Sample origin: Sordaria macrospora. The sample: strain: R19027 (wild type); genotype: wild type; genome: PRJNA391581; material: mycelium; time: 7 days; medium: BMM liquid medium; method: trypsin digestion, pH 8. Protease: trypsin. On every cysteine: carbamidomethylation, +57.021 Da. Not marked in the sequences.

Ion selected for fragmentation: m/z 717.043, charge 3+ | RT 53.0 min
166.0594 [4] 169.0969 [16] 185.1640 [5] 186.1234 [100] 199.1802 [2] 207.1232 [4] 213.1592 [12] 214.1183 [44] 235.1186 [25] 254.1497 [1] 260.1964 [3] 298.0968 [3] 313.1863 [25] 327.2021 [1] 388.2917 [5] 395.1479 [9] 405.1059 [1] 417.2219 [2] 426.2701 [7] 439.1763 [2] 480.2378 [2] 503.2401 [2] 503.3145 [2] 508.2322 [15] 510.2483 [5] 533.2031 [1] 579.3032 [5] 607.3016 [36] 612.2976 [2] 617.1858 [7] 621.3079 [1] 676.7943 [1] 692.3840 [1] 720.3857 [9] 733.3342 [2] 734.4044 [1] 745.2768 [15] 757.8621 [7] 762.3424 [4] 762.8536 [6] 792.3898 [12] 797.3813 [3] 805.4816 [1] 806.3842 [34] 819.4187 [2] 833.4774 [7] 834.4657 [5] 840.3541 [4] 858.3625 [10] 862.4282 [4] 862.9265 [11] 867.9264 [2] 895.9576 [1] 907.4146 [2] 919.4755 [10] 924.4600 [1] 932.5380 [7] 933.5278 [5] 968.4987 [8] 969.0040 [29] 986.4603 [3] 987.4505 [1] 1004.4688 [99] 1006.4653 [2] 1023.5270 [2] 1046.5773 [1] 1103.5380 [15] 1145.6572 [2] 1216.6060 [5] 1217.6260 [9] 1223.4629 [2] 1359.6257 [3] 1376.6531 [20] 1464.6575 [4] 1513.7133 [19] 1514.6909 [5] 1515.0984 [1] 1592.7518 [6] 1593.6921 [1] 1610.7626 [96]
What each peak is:
y(2) +IK: 260.1964
y(3) +K: 388.2917
y(4) +D: 503.3145
y(6) +CE: 792.3898
y(7) +D: 907.4146
y(8) +P: 1004.4688
y(9) +V: 1103.5380
y(11) +CL: 1376.6531
y(12) +H: 1513.7133
y(13) +P: 1610.7626
y(14)^2 +I: 862.4282
y(16)^2 +VL: 968.4987
b(2) +NV: 214.1183
b(3) +V: 313.1863
b(4) +L: 426.2701
b(9): 1046.5773
b(10) +V: 1145.6572
y(8)-H2O: 986.4603
y(8)-NH3: 987.4505
y(11)-NH3: 1359.6257
y(13)-H2O: 1592.7518
a(2): 186.1234
internal-VL-CO: 185.1640
internal-PH-CO: 207.1232
internal-VL: 213.1592
internal-PH: 235.1186
internal-HC: 298.0968
internal-PHC: 395.1479
internal-DCE: 405.1059
internal-IPHC: 508.2322
internal-HCLV: 510.2483
internal-CEDK: 533.2031
internal-PHCLV: 607.3016
internal-PDCED: 617.1858
internal-PDCEDK: 745.2768
Match: NVVLIPHCLVPDCEDKIK - firm
PTMs: only the fixed ones; Molecular formula: C94H157N25O28S2; Calculated monoisotopic mass: 2148.1071 Da; Share of listed intensity explained: 73%; Cleavages seen: 13 of 17; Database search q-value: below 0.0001; Precursor neutral mass: 2148.107 Da